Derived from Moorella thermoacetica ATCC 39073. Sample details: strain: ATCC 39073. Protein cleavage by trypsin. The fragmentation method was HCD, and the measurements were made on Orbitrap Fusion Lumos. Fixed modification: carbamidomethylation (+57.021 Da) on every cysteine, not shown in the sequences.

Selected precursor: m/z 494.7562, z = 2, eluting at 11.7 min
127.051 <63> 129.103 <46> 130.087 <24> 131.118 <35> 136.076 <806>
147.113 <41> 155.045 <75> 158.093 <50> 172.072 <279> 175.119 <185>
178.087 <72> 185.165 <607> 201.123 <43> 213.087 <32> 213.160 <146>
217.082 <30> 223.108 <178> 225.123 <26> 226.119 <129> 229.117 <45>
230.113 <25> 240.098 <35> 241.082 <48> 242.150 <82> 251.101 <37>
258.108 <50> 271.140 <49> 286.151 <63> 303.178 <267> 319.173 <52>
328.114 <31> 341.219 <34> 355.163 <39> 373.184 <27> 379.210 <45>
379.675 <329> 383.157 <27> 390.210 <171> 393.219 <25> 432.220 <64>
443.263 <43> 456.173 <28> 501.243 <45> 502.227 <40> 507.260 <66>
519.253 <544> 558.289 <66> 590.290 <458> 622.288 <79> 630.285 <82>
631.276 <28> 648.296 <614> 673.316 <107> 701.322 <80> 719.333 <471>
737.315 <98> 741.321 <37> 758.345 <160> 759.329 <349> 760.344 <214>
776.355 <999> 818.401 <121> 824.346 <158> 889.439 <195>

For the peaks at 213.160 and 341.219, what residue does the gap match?
Measured gap 128.059 versus residue mass 128.059: a match to glutamine (Q).

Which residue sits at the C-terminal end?
Arginine, symbol R.

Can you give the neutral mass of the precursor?
M = (m/z − 1.00728) × 2 = 987.498 Da.

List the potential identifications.
VLQESEQR (prob. 0.99)

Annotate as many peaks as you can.
- y1, 175.119
- y2, 303.178
- y3, 432.220
- y4, 519.253
- y5, 648.296
- y6, 776.355
- y7, 889.439
- b2, 213.160
- b3, 341.219
- y1-NH3, 158.093
- y2-NH3, 286.151
- y4-H2O, 501.243
- y4-NH3, 502.227
- y5-H2O, 630.285
- y6-H2O, 758.345
- y6-NH3, 759.329
- y6-H2O^2, 379.675
- a2, 185.165
- internal ES, 217.082
- internal QE-CO, 230.113
- internal QE-H2O, 240.098
- internal LQ, 242.150
- internal QE, 258.108
Another precursor seems to contribute: YSDDNM[+15.9949]VK [z=2] - y1 147.113, b2 251.101, y3 393.219, y4 507.260, y5 622.288, y6 737.315, y7 824.346